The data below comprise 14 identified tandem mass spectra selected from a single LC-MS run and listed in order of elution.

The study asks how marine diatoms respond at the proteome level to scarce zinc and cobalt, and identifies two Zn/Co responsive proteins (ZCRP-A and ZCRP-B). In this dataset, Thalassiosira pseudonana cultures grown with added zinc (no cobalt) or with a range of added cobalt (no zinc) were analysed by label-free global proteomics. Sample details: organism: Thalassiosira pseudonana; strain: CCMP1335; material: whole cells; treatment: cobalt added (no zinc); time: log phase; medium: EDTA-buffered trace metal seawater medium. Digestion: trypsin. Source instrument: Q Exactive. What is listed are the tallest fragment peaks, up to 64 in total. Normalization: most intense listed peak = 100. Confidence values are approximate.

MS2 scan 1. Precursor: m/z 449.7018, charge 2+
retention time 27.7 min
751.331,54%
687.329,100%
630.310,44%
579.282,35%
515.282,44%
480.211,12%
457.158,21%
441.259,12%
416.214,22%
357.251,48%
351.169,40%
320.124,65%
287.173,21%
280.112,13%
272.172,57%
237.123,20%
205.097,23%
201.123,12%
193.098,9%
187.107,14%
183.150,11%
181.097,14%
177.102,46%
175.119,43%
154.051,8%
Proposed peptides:
1. FGDVEGM(+15.99)K | 0.99
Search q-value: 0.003
Fragment annotation:
751.331,54% y7
687.329,100% y7-CH4SO
630.310,44% y6-CH4SO
579.282,35% y5
515.282,44% y5-CH4SO
480.211,12% y4
457.158,21% ?
441.259,12% ?
416.214,22% y4-CH4SO
357.251,48% ?
351.169,40% y3
320.124,65% b3
287.173,21% y3-CH4SO
280.112,13% ?
272.172,57% ?
237.123,20% ?
205.097,23% b2
201.123,12% ?
193.098,9% ?
187.107,14% ?
183.150,11% ?
181.097,14% ?
177.102,46% a2
175.119,43% ?
154.051,8% ?

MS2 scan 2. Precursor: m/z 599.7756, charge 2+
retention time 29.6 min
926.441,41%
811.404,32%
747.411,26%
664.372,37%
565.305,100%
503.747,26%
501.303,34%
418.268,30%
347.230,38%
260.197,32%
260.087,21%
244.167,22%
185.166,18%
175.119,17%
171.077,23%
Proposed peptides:
1. AGSGDM(+15.99)VM(+15.99)ASIK | 0.99
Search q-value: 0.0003
Fragment annotation:
926.441,41% y8
811.404,32% y7
747.411,26% y7-CH4SO
664.372,37% y6
565.305,100% y5
503.747,26% ?
501.303,34% y5-CH4SO
418.268,30% y4
347.230,38% y3
260.197,32% y2
260.087,21% int SGD
244.167,22% ?
185.166,18% ?
175.119,17% ?
171.077,23% ?

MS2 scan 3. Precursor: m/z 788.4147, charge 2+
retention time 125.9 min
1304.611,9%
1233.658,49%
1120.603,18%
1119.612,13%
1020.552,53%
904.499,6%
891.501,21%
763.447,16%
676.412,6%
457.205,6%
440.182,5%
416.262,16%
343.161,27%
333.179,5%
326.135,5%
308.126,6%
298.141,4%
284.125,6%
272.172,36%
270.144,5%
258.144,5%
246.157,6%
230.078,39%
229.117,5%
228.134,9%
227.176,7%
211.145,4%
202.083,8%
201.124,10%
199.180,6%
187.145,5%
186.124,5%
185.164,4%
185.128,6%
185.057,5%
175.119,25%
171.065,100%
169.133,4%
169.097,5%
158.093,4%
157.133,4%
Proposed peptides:
1. NDINVEQSFLGIAR | 0.99
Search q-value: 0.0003
Fragment annotation:
1304.611,9% ?
1233.658,49% y11
1120.603,18% ?
1119.612,13% y10
1020.552,53% y9
904.499,6% ?
891.501,21% y8
763.447,16% y7
676.412,6% y6
457.205,6% b4
440.182,5% b4-NH3
416.262,16% y4
343.161,27% b3
333.179,5% ?
326.135,5% b3-NH3
308.126,6% ?
298.141,4% ?
284.125,6% ?
272.172,36% ?
270.144,5% ?
258.144,5% ?
246.157,6% y2
230.078,39% b2
229.117,5% int DI
228.134,9% int IN
227.176,7% ?
211.145,4% ?
202.083,8% a2
201.124,10% int DI-CO
199.180,6% ?
187.145,5% ?
186.124,5% ?
185.164,4% ?
185.128,6% int IA
185.057,5% ?
175.119,25% y1
171.065,100% ?
169.133,4% ?
169.097,5% ?
158.093,4% y1-NH3
157.133,4% int IA-CO

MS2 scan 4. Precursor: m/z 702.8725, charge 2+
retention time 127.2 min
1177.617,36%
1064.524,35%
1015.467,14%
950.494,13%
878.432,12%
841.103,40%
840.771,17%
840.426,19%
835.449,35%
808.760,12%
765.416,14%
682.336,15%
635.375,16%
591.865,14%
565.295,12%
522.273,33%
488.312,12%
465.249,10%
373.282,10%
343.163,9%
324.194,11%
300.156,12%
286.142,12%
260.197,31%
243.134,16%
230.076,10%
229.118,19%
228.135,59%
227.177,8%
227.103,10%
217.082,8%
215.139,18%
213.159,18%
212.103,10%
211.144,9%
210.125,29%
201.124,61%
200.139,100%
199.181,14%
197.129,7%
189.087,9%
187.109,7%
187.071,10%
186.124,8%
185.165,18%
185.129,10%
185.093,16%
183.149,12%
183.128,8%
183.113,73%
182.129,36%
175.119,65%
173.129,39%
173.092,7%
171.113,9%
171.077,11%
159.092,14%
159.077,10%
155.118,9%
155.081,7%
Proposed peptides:
1. QVLNDAEFDLLK | 0.99
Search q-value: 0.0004
Fragment annotation:
1177.617,36% y10
1064.524,35% y9
1015.467,14% ?
950.494,13% y8
878.432,12% ?
841.103,40% ?
840.771,17% ?
840.426,19% ?
835.449,35% y7
808.760,12% ?
765.416,14% ?
682.336,15% ?
635.375,16% y5
591.865,14% ?
565.295,12% ?
522.273,33% ?
488.312,12% y4
465.249,10% ?
373.282,10% y3
343.163,9% int LND
324.194,11% b3-NH3
300.156,12% ?
286.142,12% ?
260.197,31% y2
243.134,16% ?
230.076,10% ?
229.118,19% ?
228.135,59% b2
227.177,8% ?
227.103,10% ?
217.082,8% ?
215.139,18% ?
213.159,18% ?
212.103,10% ?
211.144,9% ?
210.125,29% b2-H2O
201.124,61% ?
200.139,100% a2
199.181,14% ?
197.129,7% ?
189.087,9% ?
187.109,7% ?
187.071,10% ?
186.124,8% ?
185.165,18% ?
185.129,10% ?
185.093,16% ?
183.149,12% ?
183.128,8% ?
183.113,73% ?
182.129,36% ?
175.119,65% ?
173.129,39% ?
173.092,7% ?
171.113,9% ?
171.077,11% ?
159.092,14% ?
159.077,10% ?
155.118,9% ?
155.081,7% ?

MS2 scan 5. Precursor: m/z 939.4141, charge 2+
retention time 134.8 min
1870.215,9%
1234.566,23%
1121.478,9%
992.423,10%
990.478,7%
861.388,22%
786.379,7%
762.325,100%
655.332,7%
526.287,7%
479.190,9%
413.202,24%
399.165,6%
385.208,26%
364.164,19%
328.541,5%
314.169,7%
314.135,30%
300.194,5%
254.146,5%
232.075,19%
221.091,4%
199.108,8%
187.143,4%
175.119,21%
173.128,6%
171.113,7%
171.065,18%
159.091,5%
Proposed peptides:
1. AC(+57.02)PTDVLEMVPWDGC(+57.02)K | 0.99
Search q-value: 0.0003
Fragment annotation:
1870.215,9% ?
1234.566,23% y10
1121.478,9% y9
992.423,10% y8
990.478,7% ?
861.388,22% y7
786.379,7% ?
762.325,100% y6
655.332,7% int PTDVLE
526.287,7% int PTDVL
479.190,9% y4
413.202,24% int PTDV
399.165,6% int PWD
385.208,26% ?
364.164,19% y3
328.541,5% ?
314.169,7% ?
314.135,30% int PTD
300.194,5% ?
254.146,5% ?
232.075,19% b2
221.091,4% ?
199.108,8% int PT
187.143,4% ?
175.119,21% ?
173.128,6% ?
171.113,7% int PT-CO
171.065,18% ?
159.091,5% imm. W

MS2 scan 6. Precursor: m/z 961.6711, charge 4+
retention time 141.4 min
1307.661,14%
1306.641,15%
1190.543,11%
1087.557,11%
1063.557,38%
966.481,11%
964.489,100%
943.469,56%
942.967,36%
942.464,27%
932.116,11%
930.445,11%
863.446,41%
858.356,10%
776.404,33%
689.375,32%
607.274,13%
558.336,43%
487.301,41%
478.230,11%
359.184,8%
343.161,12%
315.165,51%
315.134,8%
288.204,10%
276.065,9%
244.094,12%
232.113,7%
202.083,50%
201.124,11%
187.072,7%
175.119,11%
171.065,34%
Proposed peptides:
1. SNLYEYGQYNGVADASDC(+57.02)AEAC(+57.02)VNEVTSSMAAQLR | 0.90
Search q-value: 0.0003
Fragment annotation:
1307.661,14% ?
1306.641,15% y12
1190.543,11% ?
1087.557,11% ?
1063.557,38% y10
966.481,11% ?
964.489,100% y9
943.469,56% ?
942.967,36% ?
942.464,27% ?
932.116,11% ?
930.445,11% ?
863.446,41% y8
858.356,10% ?
776.404,33% y7
689.375,32% y6
607.274,13% b5
558.336,43% y5
487.301,41% y4
478.230,11% b4
359.184,8% ?
343.161,12% int VNE
315.165,51% b3
315.134,8% ?
288.204,10% y2
276.065,9% int DC(+57.02)
244.094,12% int NE
232.113,7% ?
202.083,50% b2
201.124,11% int VT
187.072,7% int AD
175.119,11% y1
171.065,34% ?

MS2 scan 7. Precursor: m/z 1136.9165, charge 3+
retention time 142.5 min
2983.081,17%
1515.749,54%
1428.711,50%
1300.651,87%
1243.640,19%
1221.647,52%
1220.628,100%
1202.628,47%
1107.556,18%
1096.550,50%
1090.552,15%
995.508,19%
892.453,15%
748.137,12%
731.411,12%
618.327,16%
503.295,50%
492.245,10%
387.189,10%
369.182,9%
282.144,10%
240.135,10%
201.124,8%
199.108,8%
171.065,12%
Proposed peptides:
1. AGGAGIQSHLNTIPTTSSSLSGAGFTTYLDTINR | 0.90
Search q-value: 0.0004
Fragment annotation:
2983.081,17% ?
1515.749,54% y14
1428.711,50% y13
1300.651,87% y11
1243.640,19% y10
1221.647,52% ?
1220.628,100% b13
1202.628,47% b13-H2O
1107.556,18% b12
1096.550,50% y9
1090.552,15% ?
995.508,19% y8
892.453,15% b10
748.137,12% ?
731.411,12% y6
618.327,16% y5
503.295,50% y4
492.245,10% ?
387.189,10% int PTTS
369.182,9% ?
282.144,10% ?
240.135,10% ?
201.124,8% int SL
199.108,8% int PT
171.065,12% ?

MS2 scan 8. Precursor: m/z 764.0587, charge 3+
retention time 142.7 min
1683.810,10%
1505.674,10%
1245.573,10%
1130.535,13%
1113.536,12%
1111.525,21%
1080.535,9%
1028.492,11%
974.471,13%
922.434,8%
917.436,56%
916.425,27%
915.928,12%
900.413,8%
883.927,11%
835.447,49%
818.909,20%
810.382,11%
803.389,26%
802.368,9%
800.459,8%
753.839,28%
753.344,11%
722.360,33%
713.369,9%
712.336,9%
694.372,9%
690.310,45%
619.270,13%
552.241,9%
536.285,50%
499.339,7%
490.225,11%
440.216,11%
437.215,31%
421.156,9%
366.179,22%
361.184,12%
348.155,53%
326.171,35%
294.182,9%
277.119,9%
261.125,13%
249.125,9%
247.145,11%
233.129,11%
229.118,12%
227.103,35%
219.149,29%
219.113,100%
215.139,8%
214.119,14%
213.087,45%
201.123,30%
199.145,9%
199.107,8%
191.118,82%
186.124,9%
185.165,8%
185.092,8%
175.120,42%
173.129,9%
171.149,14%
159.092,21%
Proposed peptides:
1. DIHAVWIPEVNVNIAEEGER | 0.90
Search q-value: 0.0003
Fragment annotation:
1683.810,10% ?
1505.674,10% ?
1245.573,10% ?
1130.535,13% y10
1113.536,12% ?
1111.525,21% ?
1080.535,9% ?
1028.492,11% ?
974.471,13% ?
922.434,8% ?
917.436,56% y8
916.425,27% ?
915.928,12% ?
900.413,8% y8-NH3
883.927,11% ?
835.447,49% b7
818.909,20% ?
810.382,11% ?
803.389,26% y7
802.368,9% ?
800.459,8% ?
753.839,28% ?
753.344,11% ?
722.360,33% b6
713.369,9% ?
712.336,9% ?
694.372,9% a6
690.310,45% y6
619.270,13% y5
552.241,9% ?
536.285,50% b5
499.339,7% ?
490.225,11% y4
440.216,11% int PEVN
437.215,31% b4
421.156,9% ?
366.179,22% b3
361.184,12% y3
348.155,53% ?
326.171,35% int PEV
294.182,9% ?
277.119,9% ?
261.125,13% ?
249.125,9% ?
247.145,11% ?
233.129,11% ?
229.118,12% b2
227.103,35% int PE
219.149,29% ?
219.113,100% b4++
215.139,8% ?
214.119,14% int VN
213.087,45% ?
201.123,30% a2
199.145,9% ?
199.107,8% int PE-CO
191.118,82% ?
186.124,9% int VN-CO
185.165,8% ?
185.092,8% ?
175.120,42% y1
173.129,9% ?
171.149,14% ?
159.092,21% imm. W

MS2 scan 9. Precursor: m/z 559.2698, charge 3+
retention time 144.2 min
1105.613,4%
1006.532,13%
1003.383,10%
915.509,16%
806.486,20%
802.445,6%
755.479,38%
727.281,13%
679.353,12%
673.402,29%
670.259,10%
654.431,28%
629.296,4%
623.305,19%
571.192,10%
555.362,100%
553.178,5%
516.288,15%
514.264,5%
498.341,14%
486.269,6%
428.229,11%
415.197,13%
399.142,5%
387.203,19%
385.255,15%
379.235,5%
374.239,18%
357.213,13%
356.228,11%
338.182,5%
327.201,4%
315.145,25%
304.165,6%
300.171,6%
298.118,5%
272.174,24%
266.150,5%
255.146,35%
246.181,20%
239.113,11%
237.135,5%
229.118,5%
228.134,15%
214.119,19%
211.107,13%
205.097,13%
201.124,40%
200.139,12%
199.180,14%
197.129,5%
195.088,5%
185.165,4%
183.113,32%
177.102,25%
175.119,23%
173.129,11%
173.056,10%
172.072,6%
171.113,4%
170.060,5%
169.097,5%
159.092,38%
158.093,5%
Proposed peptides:
1. DGC(+57.02)THVGFELWQVK | 0.99
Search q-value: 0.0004
Fragment annotation:
1105.613,4% ?
1006.532,13% y8
1003.383,10% b9
915.509,16% ?
806.486,20% ?
802.445,6% y6
755.479,38% ?
727.281,13% b7
679.353,12% ?
673.402,29% y5
670.259,10% b6
654.431,28% ?
629.296,4% ?
623.305,19% ?
571.192,10% b5
555.362,100% ?
553.178,5% b5-H2O
516.288,15% ?
514.264,5% ?
498.341,14% ?
486.269,6% ?
428.229,11% int LWQ
415.197,13% ?
399.142,5% int C(+57.02)TH
387.203,19% ?
385.255,15% ?
379.235,5% ?
374.239,18% y3
357.213,13% y3-NH3
356.228,11% y3-H2O
338.182,5% int THV
327.201,4% ?
315.145,25% ?
304.165,6% int VGF
300.171,6% ?
298.118,5% ?
272.174,24% ?
266.150,5% ?
255.146,35% ?
246.181,20% y2
239.113,11% ?
237.135,5% ?
229.118,5% ?
228.134,15% ?
214.119,19% ?
211.107,13% ?
205.097,13% ?
201.124,40% ?
200.139,12% ?
199.180,14% ?
197.129,5% ?
195.088,5% ?
185.165,4% ?
183.113,32% ?
177.102,25% ?
175.119,23% ?
173.129,11% ?
173.056,10% b2
172.072,6% ?
171.113,4% ?
170.060,5% ?
169.097,5% ?
159.092,38% imm. W
158.093,5% ?
Probable co-eluting peptide: EVGFVNLC(+57.02)TVGLLPR, charge 3, m/z 558.64; its peaks: 175.12 = y1 | 229.12 = b2 | 385.26 = y3 | 498.34 = y4 | 555.36 = y5 | 654.43 = y6 | 755.48 = y7 | 915.51 = y8

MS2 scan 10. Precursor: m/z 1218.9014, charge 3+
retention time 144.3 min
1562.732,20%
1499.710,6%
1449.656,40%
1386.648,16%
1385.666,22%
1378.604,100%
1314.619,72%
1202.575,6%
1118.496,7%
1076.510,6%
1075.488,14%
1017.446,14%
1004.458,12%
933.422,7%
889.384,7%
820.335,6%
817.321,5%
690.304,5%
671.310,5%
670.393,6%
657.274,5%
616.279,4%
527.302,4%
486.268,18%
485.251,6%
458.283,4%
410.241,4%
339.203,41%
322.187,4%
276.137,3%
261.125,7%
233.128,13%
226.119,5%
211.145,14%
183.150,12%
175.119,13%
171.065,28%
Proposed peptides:
1. AM(+15.99)DNC(+57.02)IIVAATASDSAPLQFLAPYTGAAM(+15.99)GEYFR | 0.90
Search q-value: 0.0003
Fragment annotation:
1562.732,20% y14
1499.710,6% ?
1449.656,40% b14
1386.648,16% ?
1385.666,22% ?
1378.604,100% y12
1314.619,72% y12-CH4SO
1202.575,6% ?
1118.496,7% y10
1076.510,6% ?
1075.488,14% b10
1017.446,14% y9
1004.458,12% b9
933.422,7% b8
889.384,7% y7
820.335,6% ?
817.321,5% b7-NH3
690.304,5% ?
671.310,5% y5
670.393,6% int PLQFLA
657.274,5% ?
616.279,4% ?
527.302,4% ?
486.268,18% int PLQF
485.251,6% y3
458.283,4% ?
410.241,4% int APLQ
339.203,41% int PLQ
322.187,4% y2
276.137,3% int QF
261.125,7% int PY
233.128,13% int PY-CO
226.119,5% ?
211.145,14% int PL
183.150,12% int PL-CO
175.119,13% y1
171.065,28% ?

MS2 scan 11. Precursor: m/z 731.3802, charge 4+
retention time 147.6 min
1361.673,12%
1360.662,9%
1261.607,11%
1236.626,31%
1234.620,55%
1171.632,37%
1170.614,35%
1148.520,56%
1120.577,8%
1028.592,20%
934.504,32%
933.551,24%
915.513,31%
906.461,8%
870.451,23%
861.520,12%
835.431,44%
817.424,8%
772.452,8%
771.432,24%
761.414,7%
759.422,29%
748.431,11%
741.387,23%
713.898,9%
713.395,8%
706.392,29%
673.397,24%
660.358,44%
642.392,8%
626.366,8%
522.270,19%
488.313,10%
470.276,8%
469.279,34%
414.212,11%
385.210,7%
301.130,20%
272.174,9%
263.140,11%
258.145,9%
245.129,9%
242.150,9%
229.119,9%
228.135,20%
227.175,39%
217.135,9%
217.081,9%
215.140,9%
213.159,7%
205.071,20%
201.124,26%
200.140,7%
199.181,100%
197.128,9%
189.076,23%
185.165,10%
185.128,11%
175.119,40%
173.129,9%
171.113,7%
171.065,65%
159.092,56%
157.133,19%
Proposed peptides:
1. IREINDEYDLVGTGM(+15.99)TALGVVGDLVEK | 0.90
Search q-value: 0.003
Fragment annotation:
1361.673,12% b11 isotope
1360.662,9% b11
1261.607,11% b10
1236.626,31% ?
1234.620,55% ?
1171.632,37% ?
1170.614,35% ?
1148.520,56% b9
1120.577,8% ?
1028.592,20% y10
934.504,32% ?
933.551,24% ?
915.513,31% y9
906.461,8% ?
870.451,23% ?
861.520,12% ?
835.431,44% ?
817.424,8% ?
772.452,8% ?
771.432,24% ?
761.414,7% ?
759.422,29% y7
748.431,11% ?
741.387,23% b6
713.898,9% ?
713.395,8% a6
706.392,29% ?
673.397,24% ?
660.358,44% y6
642.392,8% ?
626.366,8% b5
522.270,19% ?
488.313,10% y4
470.276,8% ?
469.279,34% ?
414.212,11% ?
385.210,7% ?
301.130,20% ?
272.174,9% ?
263.140,11% ?
258.145,9% y2-H2O
245.129,9% ?
242.150,9% ?
229.119,9% ?
228.135,20% ?
227.175,39% ?
217.135,9% ?
217.081,9% ?
215.140,9% ?
213.159,7% ?
205.071,20% ?
201.124,26% ?
200.140,7% ?
199.181,100% ?
197.128,9% ?
189.076,23% ?
185.165,10% ?
185.128,11% ?
175.119,40% ?
173.129,9% ?
171.113,7% ?
171.065,65% ?
159.092,56% ?
157.133,19% ?

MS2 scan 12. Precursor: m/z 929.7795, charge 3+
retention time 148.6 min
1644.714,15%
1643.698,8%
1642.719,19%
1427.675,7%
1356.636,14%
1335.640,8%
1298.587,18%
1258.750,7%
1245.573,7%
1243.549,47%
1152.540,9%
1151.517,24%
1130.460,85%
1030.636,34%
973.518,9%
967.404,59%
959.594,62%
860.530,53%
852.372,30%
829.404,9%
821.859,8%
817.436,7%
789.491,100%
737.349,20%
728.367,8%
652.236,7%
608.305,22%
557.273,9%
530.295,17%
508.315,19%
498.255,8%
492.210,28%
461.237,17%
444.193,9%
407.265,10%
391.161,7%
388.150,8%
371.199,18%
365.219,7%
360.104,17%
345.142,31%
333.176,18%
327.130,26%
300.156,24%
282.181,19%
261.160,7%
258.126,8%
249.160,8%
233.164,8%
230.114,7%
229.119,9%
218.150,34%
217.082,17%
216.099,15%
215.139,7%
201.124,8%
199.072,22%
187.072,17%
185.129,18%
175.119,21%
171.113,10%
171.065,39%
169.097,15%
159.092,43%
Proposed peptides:
1. GEAWLFLGVANSDALLYDDEFQDAK | 0.99
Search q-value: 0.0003
Fragment annotation:
1644.714,15% ?
1643.698,8% ?
1642.719,19% ?
1427.675,7% y12
1356.636,14% y11
1335.640,8% ?
1298.587,18% ?
1258.750,7% ?
1245.573,7% ?
1243.549,47% y10
1152.540,9% ?
1151.517,24% ?
1130.460,85% y9
1030.636,34% ?
973.518,9% b9
967.404,59% y8
959.594,62% ?
860.530,53% ?
852.372,30% y7
829.404,9% ?
821.859,8% ?
817.436,7% ?
789.491,100% ?
737.349,20% y6
728.367,8% ?
652.236,7% ?
608.305,22% y5
557.273,9% b5
530.295,17% ?
508.315,19% ?
498.255,8% ?
492.210,28% ?
461.237,17% y4
444.193,9% b4
407.265,10% ?
391.161,7% int FQD
388.150,8% int ANSD
371.199,18% ?
365.219,7% ?
360.104,17% int DDE
345.142,31% ?
333.176,18% y3
327.130,26% ?
300.156,24% int DAL
282.181,19% ?
261.160,7% ?
258.126,8% ?
249.160,8% ?
233.164,8% ?
230.114,7% a3
229.119,9% ?
218.150,34% y2
217.082,17% ?
216.099,15% ?
215.139,7% ?
201.124,8% y2-NH3
199.072,22% ?
187.072,17% b2
185.129,18% ?
175.119,21% ?
171.113,10% ?
171.065,39% ?
169.097,15% ?
159.092,43% imm. W

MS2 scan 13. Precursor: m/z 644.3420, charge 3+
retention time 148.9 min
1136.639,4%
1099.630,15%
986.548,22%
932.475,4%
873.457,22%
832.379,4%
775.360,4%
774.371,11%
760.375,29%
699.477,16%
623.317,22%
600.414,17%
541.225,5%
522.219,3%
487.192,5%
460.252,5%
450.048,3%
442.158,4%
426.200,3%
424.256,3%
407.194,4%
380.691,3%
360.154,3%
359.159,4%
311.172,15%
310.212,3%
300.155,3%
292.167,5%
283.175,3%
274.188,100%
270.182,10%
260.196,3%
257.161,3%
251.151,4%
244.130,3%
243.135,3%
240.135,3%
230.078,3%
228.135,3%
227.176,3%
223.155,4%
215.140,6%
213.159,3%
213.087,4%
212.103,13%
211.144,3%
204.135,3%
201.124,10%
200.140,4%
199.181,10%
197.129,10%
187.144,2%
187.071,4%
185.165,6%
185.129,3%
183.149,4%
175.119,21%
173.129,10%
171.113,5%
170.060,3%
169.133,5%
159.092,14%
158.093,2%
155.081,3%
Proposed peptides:
1. YKDDPNVLLLHYADVR | 0.99
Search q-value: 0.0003
Fragment annotation:
1136.639,4% ?
1099.630,15% y9
986.548,22% y8
932.475,4% ?
873.457,22% y7
832.379,4% b7
775.360,4% ?
774.371,11% ?
760.375,29% y6
699.477,16% ?
623.317,22% y5
600.414,17% ?
541.225,5% ?
522.219,3% b4
487.192,5% int HYAD
460.252,5% y4
450.048,3% ?
442.158,4% int DDPN
426.200,3% int DPNV
424.256,3% int PNVL
407.194,4% b3
380.691,3% y6++
360.154,3% ?
359.159,4% int KDD
311.172,15% int PNV
310.212,3% ?
300.155,3% ?
292.167,5% b2
283.175,3% ?
274.188,100% y2
270.182,10% ?
260.196,3% ?
257.161,3% y2-NH3
251.151,4% int LH
244.130,3% int KD
243.135,3% ?
240.135,3% ?
230.078,3% ?
228.135,3% ?
227.176,3% int LL
223.155,4% int LH-CO
215.140,6% ?
213.159,3% int VL
213.087,4% int DP
212.103,13% int PN
211.144,3% ?
204.135,3% ?
201.124,10% ?
200.140,4% ?
199.181,10% int LL-CO
197.129,10% ?
187.144,2% ?
187.071,4% int AD
185.165,6% int VL-CO
185.129,3% ?
183.149,4% ?
175.119,21% y1
173.129,10% ?
171.113,5% ?
170.060,3% ?
169.133,5% ?
159.092,14% ?
158.093,2% y1-NH3
155.081,3% ?

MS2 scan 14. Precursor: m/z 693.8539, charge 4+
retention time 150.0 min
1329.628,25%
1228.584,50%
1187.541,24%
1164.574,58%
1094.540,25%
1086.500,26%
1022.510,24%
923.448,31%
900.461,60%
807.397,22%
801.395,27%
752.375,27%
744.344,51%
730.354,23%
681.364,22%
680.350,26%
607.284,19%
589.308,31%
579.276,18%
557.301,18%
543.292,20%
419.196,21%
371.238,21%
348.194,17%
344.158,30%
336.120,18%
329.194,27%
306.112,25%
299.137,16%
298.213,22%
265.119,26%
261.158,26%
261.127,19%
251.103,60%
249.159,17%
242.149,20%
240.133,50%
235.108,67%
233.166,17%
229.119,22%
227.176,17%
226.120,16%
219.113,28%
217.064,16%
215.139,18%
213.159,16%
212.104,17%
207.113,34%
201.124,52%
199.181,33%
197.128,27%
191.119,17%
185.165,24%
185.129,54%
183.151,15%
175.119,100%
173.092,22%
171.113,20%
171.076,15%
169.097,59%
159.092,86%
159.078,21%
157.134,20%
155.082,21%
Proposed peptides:
1. ATGNPAAFAVIM(+15.99)SAIIAAVNEHGDLM(+15.99)R | 0.90
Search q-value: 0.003
Fragment annotation:
1329.628,25% ?
1228.584,50% y11
1187.541,24% ?
1164.574,58% y11-CH4SO
1094.540,25% ?
1086.500,26% y9
1022.510,24% y9-CH4SO
923.448,31% ?
900.461,60% b10
807.397,22% ?
801.395,27% b9
752.375,27% ?
744.344,51% y6
730.354,23% b8
681.364,22% ?
680.350,26% y6-CH4SO
607.284,19% y5
589.308,31% ?
579.276,18% y10++
557.301,18% ?
543.292,20% y5-CH4SO
419.196,21% int IM(+15.99)SA
371.238,21% ?
348.194,17% ?
344.158,30% b4
336.120,18% ?
329.194,27% ?
306.112,25% int M(+15.99)SA
299.137,16% ?
298.213,22% int AII
265.119,26% ?
261.158,26% ?
261.127,19% ?
251.103,60% ?
249.159,17% ?
242.149,20% int AAV
240.133,50% int PAA
235.108,67% ?
233.166,17% ?
229.119,22% ?
227.176,17% ?
226.120,16% ?
219.113,28% ?
217.064,16% ?
215.139,18% ?
213.159,16% ?
212.104,17% b3-H2O
207.113,34% ?
201.124,52% ?
199.181,33% ?
197.128,27% ?
191.119,17% ?
185.165,24% ?
185.129,54% ?
183.151,15% ?
175.119,100% y1
173.092,22% b2
171.113,20% ?
171.076,15% ?
169.097,59% ?
159.092,86% ?
159.078,21% ?
157.134,20% ?
155.082,21% b2-H2O